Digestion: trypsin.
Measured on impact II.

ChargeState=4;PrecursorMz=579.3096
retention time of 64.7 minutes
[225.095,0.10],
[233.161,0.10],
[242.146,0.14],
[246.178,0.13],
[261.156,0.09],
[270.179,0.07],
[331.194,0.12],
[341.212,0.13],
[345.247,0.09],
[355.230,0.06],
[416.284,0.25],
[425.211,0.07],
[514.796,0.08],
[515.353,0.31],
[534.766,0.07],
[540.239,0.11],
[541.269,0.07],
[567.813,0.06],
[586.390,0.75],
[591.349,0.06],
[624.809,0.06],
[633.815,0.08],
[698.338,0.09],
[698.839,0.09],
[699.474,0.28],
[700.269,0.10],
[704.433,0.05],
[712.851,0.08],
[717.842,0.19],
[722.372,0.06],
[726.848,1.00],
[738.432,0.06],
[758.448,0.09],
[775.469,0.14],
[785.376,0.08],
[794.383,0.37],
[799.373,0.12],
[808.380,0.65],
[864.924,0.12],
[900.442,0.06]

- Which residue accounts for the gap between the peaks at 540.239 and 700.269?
  The match is cysteine (C) with carbamidomethylation: gap 160.030, residue mass 160.031.

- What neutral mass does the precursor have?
  Neutral mass: 2313.209 Da; formula: (m/z − 1.00728) × 4.

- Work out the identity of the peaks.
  {"246.178": "y2", "345.247": "y3", "416.284": "y4", "515.353": "y5", "586.390": "y6", "699.474": "y7", "758.448": "y14^2", "225.095": "b2", "425.211": "b4", "540.239": "b5", "700.269": "b6", "534.766": "b9^2", "633.815": "b11^2", "698.338": "b12^2", "726.848": "b13^2", "808.380": "b14^2", "864.924": "b15^2", "900.442": "b16^2", "624.809": "b11-H2O^2", "717.842": "b13-H2O^2", "799.373": "b14-H2O^2", "270.179": "VAV internal", "355.230": "LAVA internal", "698.839": "b12^2 isotope"}

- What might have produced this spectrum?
  HSSLDC[Carbamidomethyl]VLRPTEGYLAVAVVK
Conf.: 99%

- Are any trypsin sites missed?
  None present.